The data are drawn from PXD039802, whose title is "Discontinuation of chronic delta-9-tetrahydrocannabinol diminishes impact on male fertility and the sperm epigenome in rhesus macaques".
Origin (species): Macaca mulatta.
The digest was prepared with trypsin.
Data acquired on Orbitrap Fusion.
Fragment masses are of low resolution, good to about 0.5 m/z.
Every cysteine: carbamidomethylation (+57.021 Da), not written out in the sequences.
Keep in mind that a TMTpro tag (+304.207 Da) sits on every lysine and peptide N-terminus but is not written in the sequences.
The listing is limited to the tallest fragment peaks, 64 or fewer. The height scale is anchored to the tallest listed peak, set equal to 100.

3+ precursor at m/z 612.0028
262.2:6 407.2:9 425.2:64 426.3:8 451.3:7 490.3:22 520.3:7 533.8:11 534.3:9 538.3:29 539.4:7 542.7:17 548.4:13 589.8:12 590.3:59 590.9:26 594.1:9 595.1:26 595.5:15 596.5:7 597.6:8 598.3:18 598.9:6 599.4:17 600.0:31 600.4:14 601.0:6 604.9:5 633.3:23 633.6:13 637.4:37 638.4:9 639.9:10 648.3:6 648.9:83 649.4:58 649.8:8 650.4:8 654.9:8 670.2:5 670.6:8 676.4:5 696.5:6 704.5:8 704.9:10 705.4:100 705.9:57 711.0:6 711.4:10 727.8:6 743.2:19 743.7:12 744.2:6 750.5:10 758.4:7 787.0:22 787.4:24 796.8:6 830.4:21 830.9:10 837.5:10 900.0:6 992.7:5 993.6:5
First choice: EDFTSLSLVLYSR - very likely
Modifications: only the fixed ones
Error: +1.1 ppm
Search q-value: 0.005
Protein's organism: Macaca mulatta
Order taken from the database: E1-L6
Interpreted peaks:
m/z 262.2: y2
m/z 407.2: y3-H2O
m/z 425.2: y3
m/z 426.3: y3 13C
m/z 490.3: b6-H2O²⁺
m/z 520.3: y4-H2O
m/z 533.8: b7-H2O²⁺
m/z 538.3: y4
m/z 539.4: y4 13C
m/z 542.7: b7²⁺
m/z 590.3: b8-H2O²⁺
m/z 637.4: y5
m/z 638.4: y5 13C
m/z 639.9: b9-H2O²⁺
m/z 648.9: b9²⁺
m/z 705.4: b10²⁺
m/z 750.5: y6
m/z 787.4: b11²⁺
m/z 830.4: b12²⁺
m/z 837.5: y7